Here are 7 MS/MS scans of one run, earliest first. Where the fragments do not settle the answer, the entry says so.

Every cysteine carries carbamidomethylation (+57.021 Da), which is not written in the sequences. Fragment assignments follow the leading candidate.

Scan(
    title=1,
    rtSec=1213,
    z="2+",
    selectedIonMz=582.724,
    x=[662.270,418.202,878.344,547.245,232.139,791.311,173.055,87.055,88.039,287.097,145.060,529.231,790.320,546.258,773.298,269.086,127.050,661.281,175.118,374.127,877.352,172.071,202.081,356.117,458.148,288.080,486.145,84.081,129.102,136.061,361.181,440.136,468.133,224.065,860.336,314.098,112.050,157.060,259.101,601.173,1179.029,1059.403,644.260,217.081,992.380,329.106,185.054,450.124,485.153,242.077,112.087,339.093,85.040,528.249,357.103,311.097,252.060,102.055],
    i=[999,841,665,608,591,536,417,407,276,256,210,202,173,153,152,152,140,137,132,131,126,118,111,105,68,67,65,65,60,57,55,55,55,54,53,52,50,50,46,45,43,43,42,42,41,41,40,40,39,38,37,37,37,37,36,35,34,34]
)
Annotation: y1 +R at 175.118, y2 +G at 232.139, y3 +E at 361.181, y4 +G at 418.202, y5 +Q[+0.9840] at 547.245, y6 +D at 662.270, y7 +E at 791.311, y8 +S at 878.344, y9 +N at 992.380, b2 +DG at 173.055, b3 +N at 287.097, b4 +S at 374.127, y5-H2O at 529.231, y6-H2O at 644.260, y7-H2O at 773.298, y8-H2O at 860.336, b3-H2O at 269.086, b4-H2O at 356.117, b4-NH3 at 357.103, b5-NH3 at 486.145, b6-NH3 at 601.173, a1 at 88.039, a2 at 145.060, a3 at 259.101, internal-GN at 172.071, internal-NS at 202.081, internal-SE at 217.081, N immonium at 87.055, E immonium at 102.055, R-NH3 immonium at 112.087
Peptide call: DGNSEDQ[+0.9840]GEGR (0.70); or something unlisted (0.30)
Observed mass: 1163.433 Da

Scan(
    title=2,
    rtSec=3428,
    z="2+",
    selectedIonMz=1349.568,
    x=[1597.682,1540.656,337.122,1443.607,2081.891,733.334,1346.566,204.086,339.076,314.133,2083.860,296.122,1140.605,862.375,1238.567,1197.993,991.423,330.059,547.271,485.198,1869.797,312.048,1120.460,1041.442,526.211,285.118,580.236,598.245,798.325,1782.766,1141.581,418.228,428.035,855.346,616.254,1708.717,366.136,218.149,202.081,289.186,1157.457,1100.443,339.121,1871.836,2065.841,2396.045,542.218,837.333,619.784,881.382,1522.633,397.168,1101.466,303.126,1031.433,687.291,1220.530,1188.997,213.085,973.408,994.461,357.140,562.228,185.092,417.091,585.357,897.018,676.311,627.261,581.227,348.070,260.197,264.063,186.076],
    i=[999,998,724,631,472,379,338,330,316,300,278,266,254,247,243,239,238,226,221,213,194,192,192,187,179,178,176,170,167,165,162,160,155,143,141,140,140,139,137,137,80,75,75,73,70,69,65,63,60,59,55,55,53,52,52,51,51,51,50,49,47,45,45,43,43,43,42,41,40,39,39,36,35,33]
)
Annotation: y2 +AK at 218.149, y3 +A at 289.186, y4 +E at 418.228, y5 +E at 547.271, y6 +E at 676.311, y7 +G at 733.334, y8 +E at 862.375, y9 +E at 991.423, y10 +E at 1120.460, y12 +PE at 1346.566, y13 +P at 1443.607, y14 +P at 1540.656, y15 +G at 1597.682, y17 +GQ at 1782.766, y18 +S at 1869.797, y20++ +PD at 1041.442, y23++ +PSE at 1197.993, b2 +NS at 202.081, b3 +T at 303.126, b6 +PSE at 616.254, b11 at 1100.443, b12 +G at 1157.457, y9-H2O at 973.408, y16-NH3 at 1708.717, y23-H2O++ at 1188.997, b3-H2O at 285.118, b6-H2O at 598.245, internal-PS at 185.092, internal-PD at 213.085, internal-PSE-H2O at 296.122, internal-PSE at 314.133, internal-PDSG at 357.140, internal-PDSGQ at 485.198, internal-PSEPD at 526.211, internal-PDSGQG at 542.218
Peptide call: NSTPSEPDSGQGPPPEEEEGEEEAAK picked at isotope +1 (0.99)
Calculated mass: 2696.1209 Da
Protein's organism: Rattus norvegicus
Observed mass: 2697.121 Da (M+1 peak)

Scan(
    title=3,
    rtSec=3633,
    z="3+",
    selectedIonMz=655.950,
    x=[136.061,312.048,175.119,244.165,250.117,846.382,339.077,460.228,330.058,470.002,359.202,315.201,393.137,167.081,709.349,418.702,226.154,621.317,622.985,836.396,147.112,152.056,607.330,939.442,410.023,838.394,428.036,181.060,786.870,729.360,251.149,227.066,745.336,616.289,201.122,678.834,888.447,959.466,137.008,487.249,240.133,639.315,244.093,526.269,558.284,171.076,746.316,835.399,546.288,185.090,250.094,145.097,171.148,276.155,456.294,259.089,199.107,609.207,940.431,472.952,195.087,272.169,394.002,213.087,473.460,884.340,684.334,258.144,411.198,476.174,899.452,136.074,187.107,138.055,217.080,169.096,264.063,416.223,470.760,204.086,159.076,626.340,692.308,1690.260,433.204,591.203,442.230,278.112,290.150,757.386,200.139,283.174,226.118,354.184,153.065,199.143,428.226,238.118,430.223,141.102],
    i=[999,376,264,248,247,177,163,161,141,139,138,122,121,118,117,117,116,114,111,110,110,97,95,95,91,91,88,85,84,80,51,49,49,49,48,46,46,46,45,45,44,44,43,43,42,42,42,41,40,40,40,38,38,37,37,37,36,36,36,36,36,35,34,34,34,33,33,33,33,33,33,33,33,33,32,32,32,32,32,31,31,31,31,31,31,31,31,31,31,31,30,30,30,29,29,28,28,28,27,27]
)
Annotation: y1 +K at 147.112, y2 +P at 244.165, y3 +A at 315.201, y4 +D at 430.223, y5 +G at 487.249, y6 +E at 616.289, y7 +E at 745.336, y8 +T at 846.382, y9 +L at 959.466, y12++ +GPK at 621.317, y13++ +N[+0.9840] at 678.834, b2 +ES at 217.080, y2-H2O at 226.154
Peptide call: ESPDT[+79.9663]N[+0.9840]GPKLTEEGDAPK (0.85); or something unlisted (0.15)
Calculated mass: 1964.8252 Da
Protein's organism: Rattus norvegicus
Observed mass: 1964.828 Da

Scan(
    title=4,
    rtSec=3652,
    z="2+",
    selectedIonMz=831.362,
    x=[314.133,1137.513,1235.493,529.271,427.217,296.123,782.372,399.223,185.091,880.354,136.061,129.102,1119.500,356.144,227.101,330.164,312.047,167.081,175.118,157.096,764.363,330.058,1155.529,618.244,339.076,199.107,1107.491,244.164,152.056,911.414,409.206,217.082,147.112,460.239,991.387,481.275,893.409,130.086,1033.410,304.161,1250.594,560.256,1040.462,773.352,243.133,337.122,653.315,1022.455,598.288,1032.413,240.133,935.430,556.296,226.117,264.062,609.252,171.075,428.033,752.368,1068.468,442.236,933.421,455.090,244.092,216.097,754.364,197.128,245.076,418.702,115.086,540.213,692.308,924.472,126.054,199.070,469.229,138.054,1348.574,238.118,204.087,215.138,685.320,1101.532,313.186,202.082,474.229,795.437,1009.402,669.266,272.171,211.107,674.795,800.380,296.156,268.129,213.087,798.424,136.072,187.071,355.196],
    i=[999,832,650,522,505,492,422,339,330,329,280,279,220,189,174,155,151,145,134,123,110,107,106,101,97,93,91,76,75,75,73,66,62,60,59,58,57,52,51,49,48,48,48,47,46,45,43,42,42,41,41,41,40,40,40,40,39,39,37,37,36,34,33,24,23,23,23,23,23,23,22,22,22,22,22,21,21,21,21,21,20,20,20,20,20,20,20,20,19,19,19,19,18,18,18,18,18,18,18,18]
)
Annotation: y1 +R at 175.118, y2 +E at 304.161, y4 +PQ at 529.271, y7 +PSS[+79.9663] at 880.354, y8 +E at 1009.402, y10 +PE at 1235.493, y10++ at 618.244, y11 +L at 1348.574, y11++ at 674.795, b2 +PS at 185.091, b3 +E at 314.133, b4 +L at 427.217, b6 +PE at 653.315, y5-H3PO4 at 598.288, y6-H3PO4 at 685.320, y8-H3PO4 at 911.414, y8-H2O at 991.387, y9-H3PO4 at 1040.462, y10-H3PO4 at 1137.513, y11-H3PO4 at 1250.594, b2-H2O at 167.081, b3-H2O at 296.123, b4-H2O at 409.206, a2 at 157.096, a4 at 399.223, precursor-H3PO4++ at 782.372, internal-SE-H2O at 199.070, internal-PE-CO at 199.107, internal-EL-CO at 215.138, internal-SE at 217.082, internal-PQ at 226.117, internal-PE at 227.101, internal-EL at 243.133, internal-SEL at 330.164, internal-PEE at 356.144, internal-ELPE at 469.229
Peptide call: PSELPEEPSS[+79.9663]PQER (0.95)
Calculated mass: 1660.6982 Da
Protein's organism: Rattus norvegicus
Observed mass: 1660.709 Da

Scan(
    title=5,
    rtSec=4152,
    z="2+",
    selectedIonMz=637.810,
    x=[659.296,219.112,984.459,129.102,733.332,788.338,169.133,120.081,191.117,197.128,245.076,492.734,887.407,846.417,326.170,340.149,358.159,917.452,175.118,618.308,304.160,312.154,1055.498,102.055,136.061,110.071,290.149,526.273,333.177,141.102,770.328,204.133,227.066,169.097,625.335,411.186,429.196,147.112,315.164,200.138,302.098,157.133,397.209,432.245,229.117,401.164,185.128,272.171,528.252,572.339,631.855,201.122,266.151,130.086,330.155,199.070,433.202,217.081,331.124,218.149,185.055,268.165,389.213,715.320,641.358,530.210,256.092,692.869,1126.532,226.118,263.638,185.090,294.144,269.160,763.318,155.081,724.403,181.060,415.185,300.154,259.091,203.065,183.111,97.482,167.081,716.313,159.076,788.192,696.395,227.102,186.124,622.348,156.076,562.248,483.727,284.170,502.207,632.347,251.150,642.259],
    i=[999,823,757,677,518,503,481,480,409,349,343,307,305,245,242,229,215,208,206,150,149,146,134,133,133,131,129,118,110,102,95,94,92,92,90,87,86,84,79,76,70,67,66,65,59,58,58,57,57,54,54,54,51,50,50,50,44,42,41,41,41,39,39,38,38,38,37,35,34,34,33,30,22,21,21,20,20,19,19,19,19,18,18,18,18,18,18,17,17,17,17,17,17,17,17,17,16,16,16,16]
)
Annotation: y1 +K at 147.112, y2 +G at 204.133, y3 +E at 333.177, y4 +V at 432.245, y6 +GE at 618.308, y7 +N[+0.9840] at 733.332, y8 +I at 846.417, y9 +A at 917.452, b2 +ED at 245.076, b3 +I at 358.159, b4 +A at 429.196, y1-H2O at 129.102, y1-NH3 at 130.086, y2-H2O at 186.124, y3-H2O at 315.164, y7-H2O at 715.320, y7-NH3 at 716.313, b2-H2O at 227.066, b3-H2O at 340.149, b4-H2O at 411.186, a1 at 102.055, a2 at 217.081, internal-DIA at 300.154, internal-N[+0.9840]GE at 302.098, internal-N[+0.9840]GEV at 401.164
Peptide call: EDIAIN[+0.9840]GEVEGK (0.99)
Calculated mass: 1273.6038 Da
Protein's organism: Rattus norvegicus
Observed mass: 1273.605 Da

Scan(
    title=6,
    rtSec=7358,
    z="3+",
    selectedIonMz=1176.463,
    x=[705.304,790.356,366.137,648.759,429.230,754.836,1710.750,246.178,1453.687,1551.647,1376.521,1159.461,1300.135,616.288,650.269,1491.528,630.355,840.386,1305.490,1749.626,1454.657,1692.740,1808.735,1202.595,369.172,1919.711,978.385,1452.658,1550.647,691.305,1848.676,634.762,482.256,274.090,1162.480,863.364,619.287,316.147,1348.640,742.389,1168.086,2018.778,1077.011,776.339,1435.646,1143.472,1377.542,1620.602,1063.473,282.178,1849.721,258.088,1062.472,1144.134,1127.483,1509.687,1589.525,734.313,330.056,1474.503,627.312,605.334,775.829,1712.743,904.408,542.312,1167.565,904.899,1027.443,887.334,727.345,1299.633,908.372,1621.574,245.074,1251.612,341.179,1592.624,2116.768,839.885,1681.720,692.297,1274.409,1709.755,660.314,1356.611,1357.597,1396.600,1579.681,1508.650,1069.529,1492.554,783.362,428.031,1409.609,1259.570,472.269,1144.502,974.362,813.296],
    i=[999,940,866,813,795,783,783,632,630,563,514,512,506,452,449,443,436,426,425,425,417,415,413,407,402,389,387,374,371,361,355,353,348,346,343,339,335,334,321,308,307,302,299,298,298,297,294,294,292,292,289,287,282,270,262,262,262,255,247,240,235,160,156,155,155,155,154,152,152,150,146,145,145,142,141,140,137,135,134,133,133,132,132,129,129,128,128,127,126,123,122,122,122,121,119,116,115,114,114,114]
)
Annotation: y2 +VK at 246.178, y5 +EED at 619.287, y6 +D at 734.313, y7 +E at 863.364, y8 +D at 978.385, y10 +S[+79.9663]E at 1274.409, y12 +AE at 1474.503, y13 +D at 1589.525, y18 at 2116.768, b14 at 1509.687, b16++ +AV at 840.386, b17++ +E at 904.899, b20++ +EDA at 1062.472, y11-H3PO4 at 1305.490, y12-H3PO4 at 1376.521, y13-H3PO4 at 1491.528, y14-H3PO4 at 1620.602, y15-H3PO4 at 1749.626, y16-H3PO4 at 1848.676, y17-H3PO4 at 1919.711, y18-H3PO4 at 2018.778, b8-H3PO4 at 790.356, precursor-H3PO4+++ at 1143.472
Peptide call: CGS[+79.9663]GPVHISGQHLVAVEEDAES[+79.9663]EDEDEEDVK picked at isotope +1 (0.80); or CGSGPVHIS[+79.9663]GQHLVAVEEDAES[+79.9663]EDEDEEDVK picked at isotope +1 (0.05); or something unlisted (0.15)
The site of the modification is ambiguous.
Observed mass: 3526.367 Da (M+1 peak)

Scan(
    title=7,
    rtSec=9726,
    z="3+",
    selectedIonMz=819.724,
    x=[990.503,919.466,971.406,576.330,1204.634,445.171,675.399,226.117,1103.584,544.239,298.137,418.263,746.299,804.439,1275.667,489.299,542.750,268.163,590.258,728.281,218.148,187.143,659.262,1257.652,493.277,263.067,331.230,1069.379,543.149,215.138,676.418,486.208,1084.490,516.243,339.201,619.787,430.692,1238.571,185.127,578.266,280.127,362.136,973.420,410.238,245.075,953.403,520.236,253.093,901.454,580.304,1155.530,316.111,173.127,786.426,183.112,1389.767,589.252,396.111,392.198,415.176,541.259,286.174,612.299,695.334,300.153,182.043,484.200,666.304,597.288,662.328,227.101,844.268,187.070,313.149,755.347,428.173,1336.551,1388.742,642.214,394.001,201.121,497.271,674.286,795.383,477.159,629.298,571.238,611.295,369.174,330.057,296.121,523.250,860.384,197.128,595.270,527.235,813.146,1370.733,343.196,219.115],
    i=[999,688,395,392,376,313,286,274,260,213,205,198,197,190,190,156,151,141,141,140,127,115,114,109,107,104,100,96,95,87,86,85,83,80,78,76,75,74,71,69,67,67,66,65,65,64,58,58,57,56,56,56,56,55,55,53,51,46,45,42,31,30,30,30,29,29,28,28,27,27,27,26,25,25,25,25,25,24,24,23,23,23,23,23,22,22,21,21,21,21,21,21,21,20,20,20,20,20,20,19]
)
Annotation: y2 +AK at 218.148, y3 +L at 331.230, y4 +S at 418.263, y5 +A at 489.299, y6 +S at 576.330, y7 +V at 675.399, y8 +E at 804.439, y9 +D at 919.466, y10 +A at 990.503, y11 +L at 1103.584, y12 +T at 1204.634, y13 +A at 1275.667, y14 +L at 1388.742, b3 +S[+79.9663]ID at 396.111, b4 +M[+15.9949] at 543.149, b5 +V at 642.214, b7 +DS at 844.268, b9 +PQ at 1069.379, y2-NH3 at 201.121, y8-H2O at 786.426, y9-H2O at 901.454, y13-H2O at 1257.652, y14-H2O at 1370.733, b2-H3PO4 at 183.112, b3-H3PO4 at 298.137, b4-H3PO4 at 445.171, b5-H3PO4 at 544.239, b6-H3PO4 at 659.262, b7-H3PO4 at 746.299, b9-H3PO4 at 971.406, b10-H3PO4 at 1084.490, b11-H3PO4 at 1155.530, b12-H2O at 1336.551, a2 at 253.093, internal-LA at 185.127, internal-AD at 187.070, internal-TL-CO at 187.143, internal-TL-H2O at 197.128, internal-TL at 215.138, internal-PQ at 226.117, internal-DE at 245.075, internal-DM[+15.9949] at 263.067, internal-LAT-H2O at 268.163, internal-LAT at 286.174, internal-LAD at 300.153, internal-SPQ at 313.149, internal-ADE at 316.111, internal-PQL at 339.201, internal-ASLA at 343.196, internal-DM[+15.9949]V at 362.136, internal-PQLA at 410.238, internal-ADEV at 415.176, internal-DSPQ at 428.173, internal-DM[+15.9949]VD at 477.159
Peptide call: S[+79.9663]IDM[+15.9949]VDSPQLATLADEVSASLAK (0.99)
Calculated mass: 2456.1394 Da
Observed mass: 2456.150 Da

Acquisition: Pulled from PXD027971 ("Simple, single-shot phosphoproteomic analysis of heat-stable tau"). Species listed for the study: Macaca mulatta and Rattus norvegicus. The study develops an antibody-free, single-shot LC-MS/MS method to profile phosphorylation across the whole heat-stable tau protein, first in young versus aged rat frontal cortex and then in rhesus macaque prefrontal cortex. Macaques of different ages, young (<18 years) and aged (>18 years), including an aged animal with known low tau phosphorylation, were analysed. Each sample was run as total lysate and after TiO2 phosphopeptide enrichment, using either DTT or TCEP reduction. For digestion, trypsin was used. Mass spectrometer used: Q Exactive.